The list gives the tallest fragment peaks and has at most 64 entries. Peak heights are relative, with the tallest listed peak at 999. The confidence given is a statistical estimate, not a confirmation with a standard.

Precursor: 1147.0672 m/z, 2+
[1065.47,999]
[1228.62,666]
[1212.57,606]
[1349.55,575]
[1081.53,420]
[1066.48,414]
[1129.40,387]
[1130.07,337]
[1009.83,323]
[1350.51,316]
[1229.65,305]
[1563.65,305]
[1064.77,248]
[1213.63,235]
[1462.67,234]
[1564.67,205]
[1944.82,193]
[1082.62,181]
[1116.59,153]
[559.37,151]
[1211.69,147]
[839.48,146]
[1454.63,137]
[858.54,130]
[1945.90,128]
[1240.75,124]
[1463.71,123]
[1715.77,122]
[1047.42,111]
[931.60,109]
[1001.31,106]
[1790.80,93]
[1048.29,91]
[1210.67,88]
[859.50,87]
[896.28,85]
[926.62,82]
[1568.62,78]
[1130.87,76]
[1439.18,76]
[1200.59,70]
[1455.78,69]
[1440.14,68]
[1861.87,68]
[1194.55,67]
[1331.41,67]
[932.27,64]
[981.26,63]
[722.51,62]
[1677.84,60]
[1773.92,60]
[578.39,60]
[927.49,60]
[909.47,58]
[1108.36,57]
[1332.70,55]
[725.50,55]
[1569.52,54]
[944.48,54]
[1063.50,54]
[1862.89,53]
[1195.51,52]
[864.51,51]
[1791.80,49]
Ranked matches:
1) FQGVANLTLHFPENFGGDTTK, probability 99%
Mods: none
Elemental formula: C104H153N27O32
Calculated mass: 2292.1175 Da
Mass error: +1.0 ppm
Intensity explained: 78%
Observed mass: 2292.120 Da
Peak identities: 578.39 = y6 | 725.50 = y7 | 839.48 = y8 | 1065.47 = y10 | 1212.57 = y11 | 1349.55 = y12 | 1462.67 = y13 | 1563.65 = y14 | 1790.80 = y16 | 896.28 = y16²⁺ | 1861.87 = y17 | 931.60 = y17²⁺ | 1009.83 = y19²⁺ | 944.48 = b9 | 1081.53 = b10 | 1228.62 = b11 | 1454.63 = b13 | 1568.62 = b14 | 1715.77 = b15 | 858.54 = b15²⁺ | 1944.82 = b18 | 1047.42 = y10-H2O | 1194.55 = y11-H2O | 1332.70 = y12-NH3 | 1773.92 = y16-NH3 | 926.62 = b9-H2O | 1063.50 = b10-H2O | 1210.67 = b11-H2O | 1211.69 = b11-NH3 | 1200.59 = a11 | 1048.29 = y10-H2O isotope | 1066.48 = y10 isotope | 1082.62 = b10 isotope | 1213.63 = y11 isotope | 1229.65 = b11 isotope | 1350.51 = y12 isotope | 1455.78 = b13 isotope | 1463.71 = y13 isotope | 1564.67 = y14 isotope | 1569.52 = b14 isotope | 1791.80 = y16 isotope | 1862.89 = y17 isotope | 1945.90 = b18 isotope

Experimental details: The sample material stems from Oryza sativa. Tryptic digests of cultured rice cell proteins, optionally fractionated by SCX or IEF; nanoLC-MS/MS on an LTQ Orbitrap hybrid ion trap-orbitrap. The digesting enzyme was trypsin. For these measurements the instrument was LTQ Orbitrap. Fragment m/z values are accurate only to about 0.5.